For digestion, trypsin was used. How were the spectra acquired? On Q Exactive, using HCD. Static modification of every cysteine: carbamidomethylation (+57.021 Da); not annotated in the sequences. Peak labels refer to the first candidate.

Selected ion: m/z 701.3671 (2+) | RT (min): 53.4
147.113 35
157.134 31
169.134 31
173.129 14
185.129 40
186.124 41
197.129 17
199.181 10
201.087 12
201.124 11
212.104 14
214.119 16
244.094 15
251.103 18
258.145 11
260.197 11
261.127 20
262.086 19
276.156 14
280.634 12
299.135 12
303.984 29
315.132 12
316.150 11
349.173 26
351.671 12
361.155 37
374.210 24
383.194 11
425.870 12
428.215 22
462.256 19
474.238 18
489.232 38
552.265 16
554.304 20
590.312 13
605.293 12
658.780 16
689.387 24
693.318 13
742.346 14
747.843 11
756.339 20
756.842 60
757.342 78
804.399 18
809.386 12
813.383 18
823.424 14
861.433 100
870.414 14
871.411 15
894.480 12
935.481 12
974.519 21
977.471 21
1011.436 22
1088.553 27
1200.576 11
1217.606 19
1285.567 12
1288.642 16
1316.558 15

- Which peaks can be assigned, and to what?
  147.113 [y1], 349.173 [y3], 462.256 [y4], 590.312 [y5], 689.387 [y6], 861.433 [y8], 974.519 [y9], 1088.553 [y10], 1217.606 [y11], 1288.642 [y12], 185.129 [b2], 428.215 [b4], 1200.576 [y11-NH3], 157.134 [a2], 315.132 [int AEN], 316.150 [int ISD]

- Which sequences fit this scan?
  IAENLGDVQISDK
Posterior probability: 99%
Likely co-fragmented peptide: NVM[+15.9949]LLPVGSADDGAHSQNEK, 3+, precursor 700.00. Ions: 214.119 [b2], 276.156 [y2], 361.155 [b3], 474.238 [b4], 605.293 [y5], 742.346 [y6], 813.383 [y7]